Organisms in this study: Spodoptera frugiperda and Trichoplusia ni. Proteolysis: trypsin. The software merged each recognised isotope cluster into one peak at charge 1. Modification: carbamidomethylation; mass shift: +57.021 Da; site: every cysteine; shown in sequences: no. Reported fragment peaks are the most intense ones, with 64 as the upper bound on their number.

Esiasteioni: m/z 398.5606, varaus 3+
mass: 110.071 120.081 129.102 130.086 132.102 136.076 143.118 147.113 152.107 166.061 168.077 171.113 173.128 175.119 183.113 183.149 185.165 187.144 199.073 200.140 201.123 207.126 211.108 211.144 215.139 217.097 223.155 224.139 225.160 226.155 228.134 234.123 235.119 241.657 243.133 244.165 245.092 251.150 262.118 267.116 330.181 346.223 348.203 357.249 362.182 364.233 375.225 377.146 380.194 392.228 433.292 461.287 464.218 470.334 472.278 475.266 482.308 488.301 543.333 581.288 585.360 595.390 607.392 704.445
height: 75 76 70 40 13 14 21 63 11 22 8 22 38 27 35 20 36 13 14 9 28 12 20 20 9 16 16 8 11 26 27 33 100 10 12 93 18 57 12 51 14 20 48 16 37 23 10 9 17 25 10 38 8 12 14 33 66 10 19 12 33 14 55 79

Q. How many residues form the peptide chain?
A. It has 10 residues.

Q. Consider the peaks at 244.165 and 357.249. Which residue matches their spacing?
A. Subtraction gives 113.084, which matches the residue mass of leucine or isoleucine (L/I) (113.084).

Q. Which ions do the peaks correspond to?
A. y1 +K (147.113), y2 +P (244.165), y3 +I (357.249), y4 +I (470.334), y5 +H (607.392), y6 +P (704.445), b2 +LN (228.134), y1-H2O (129.102), y1-NH3 (130.086), y2-H2O (226.155), b2-NH3 (211.108), a2 (200.140), int(PHI) (348.203), int(HII) (364.233), int(NFD) (377.146), int(PHII) (461.287), Imm-H (110.071), Imm-F (120.081)

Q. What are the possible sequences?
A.
- LNFDPHIIPK	secure, 99%